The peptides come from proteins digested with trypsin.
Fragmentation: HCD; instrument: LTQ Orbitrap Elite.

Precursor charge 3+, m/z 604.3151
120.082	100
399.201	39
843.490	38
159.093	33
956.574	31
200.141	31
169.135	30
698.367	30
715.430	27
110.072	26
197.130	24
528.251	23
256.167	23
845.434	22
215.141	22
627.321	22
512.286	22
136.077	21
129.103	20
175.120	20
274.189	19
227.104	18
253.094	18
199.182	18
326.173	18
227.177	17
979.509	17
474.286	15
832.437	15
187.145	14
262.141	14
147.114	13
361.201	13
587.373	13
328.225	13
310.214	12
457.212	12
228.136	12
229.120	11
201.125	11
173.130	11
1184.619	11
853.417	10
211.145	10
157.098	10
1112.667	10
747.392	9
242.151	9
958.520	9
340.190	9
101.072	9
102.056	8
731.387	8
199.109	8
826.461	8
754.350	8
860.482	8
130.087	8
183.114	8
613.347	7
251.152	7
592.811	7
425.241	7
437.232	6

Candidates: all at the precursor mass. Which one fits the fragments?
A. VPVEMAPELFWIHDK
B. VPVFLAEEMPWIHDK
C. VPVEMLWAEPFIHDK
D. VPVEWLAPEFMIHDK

Candidate A: VPVEMAPELFWIHDK.

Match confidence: firm, 99%
Fragment ions:
102.056	imm E
110.072	imm H
120.082	imm F
129.103	y(1)-H2O
130.087	y(1)-NH3
147.114	y(1)
159.093	imm W
169.135	a(2)
197.130	b(2)
262.141	y(2)
326.173	int PVE
340.190	int PEL
399.201	y(3)
425.241	b(4)
437.232	int WIH
457.212	int PVEM
512.286	y(4)
528.251	int PVEMA
592.811	y(9)²⁺
627.321	b(6)
698.367	y(5)
845.434	y(6)
853.417	b(8)
958.520	y(7)
1184.619	y(9)